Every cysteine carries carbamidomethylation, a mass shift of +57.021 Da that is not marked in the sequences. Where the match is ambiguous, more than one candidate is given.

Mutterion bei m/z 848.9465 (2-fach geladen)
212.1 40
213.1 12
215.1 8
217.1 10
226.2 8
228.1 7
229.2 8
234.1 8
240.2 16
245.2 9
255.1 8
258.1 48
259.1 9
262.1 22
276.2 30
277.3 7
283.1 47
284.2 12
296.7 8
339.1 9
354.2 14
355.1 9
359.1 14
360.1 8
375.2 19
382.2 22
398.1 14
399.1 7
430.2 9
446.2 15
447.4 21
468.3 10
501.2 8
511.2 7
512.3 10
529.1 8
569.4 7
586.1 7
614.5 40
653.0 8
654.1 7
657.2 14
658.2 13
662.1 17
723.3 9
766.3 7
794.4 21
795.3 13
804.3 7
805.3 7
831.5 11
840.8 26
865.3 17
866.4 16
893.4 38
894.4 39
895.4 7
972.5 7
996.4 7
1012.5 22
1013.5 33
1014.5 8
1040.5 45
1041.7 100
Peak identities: 258.1 [y2-18]; 276.2 [y2]; 359.1 [b3-18]; 375.2 [y3]; 446.2 [y4]; 447.4 [b8^2+]; 569.4 [b10^2+]; 657.2 [y6]; 723.3 [b6]; 766.3 [a7]; 794.4 [b7]; 795.3 [b7 M+1]; 804.3 [y7]; 893.4 [b8]; 1012.5 [a9]; 1040.5 [b9]
Top candidate: RGYQFAAVFPNAVEK
Probability correct: 0.99
Next best: none
PTMs: none
Precursor error: +3.0 ppm
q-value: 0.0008
From protein: Uncharacterized protein YdhI (ydhI, O05501)
Protein positions: 117-131
Precursor neutral mass: 1695.878 Da
Order not fixed by the main ion series: R1-A6, E14-K15

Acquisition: This one is from Bacillus subtilis subsp. subtilis NCIB 3610 = ATCC 6051 = DSM 10. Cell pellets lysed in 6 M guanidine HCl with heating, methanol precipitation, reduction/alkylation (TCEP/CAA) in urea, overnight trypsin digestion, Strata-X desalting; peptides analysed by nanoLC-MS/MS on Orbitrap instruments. Conditions of this sample: strain: NCIB 3610; material: pellicle biofilm cells; time: 28 h. Protein digestion was performed with trypsin. Peptide fragmentation: HCD. Fragment masses are of low resolution, good to about 0.5 m/z.